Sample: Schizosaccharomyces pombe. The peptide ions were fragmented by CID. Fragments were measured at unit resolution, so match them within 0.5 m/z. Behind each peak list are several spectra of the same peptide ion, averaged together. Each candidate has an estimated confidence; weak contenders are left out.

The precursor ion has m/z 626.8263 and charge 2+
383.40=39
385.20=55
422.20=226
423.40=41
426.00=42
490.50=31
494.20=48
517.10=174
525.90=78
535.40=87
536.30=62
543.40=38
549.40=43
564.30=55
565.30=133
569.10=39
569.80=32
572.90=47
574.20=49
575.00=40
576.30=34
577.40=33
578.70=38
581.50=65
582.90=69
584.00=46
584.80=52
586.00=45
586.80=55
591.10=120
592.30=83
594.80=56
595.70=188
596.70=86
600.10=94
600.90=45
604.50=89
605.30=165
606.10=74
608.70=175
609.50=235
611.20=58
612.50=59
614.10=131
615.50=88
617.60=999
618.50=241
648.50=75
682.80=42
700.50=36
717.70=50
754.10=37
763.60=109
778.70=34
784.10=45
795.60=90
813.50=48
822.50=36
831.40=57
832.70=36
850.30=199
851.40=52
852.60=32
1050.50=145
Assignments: 385.20 (b4-H2O+) | 422.20 (y3+) | 423.40 (y3+ isotope) | 535.40 (y4+) | 605.30 (b6+) | 617.60 (precursor-H2O++) | 648.50 (y5+) | 700.50 (b7-H2O+) | 763.60 (y6+) | 813.50 (b8-H2O+) | 831.40 (b8+) | 850.30 (y7+) | 851.40 (y7+ isotope) | 1050.50 (y9+)
Possible identities:
* TTSLSDLIM[Oxidation]QK	99%
Formula: C52H93N13O20S | Intensity explained: 39% | Bond coverage: 6 of 10 | Protein: Uncharacterized protein C13G1.09 (SPBC13G1.09, O60071) | Taxon: Schizosaccharomyces pombe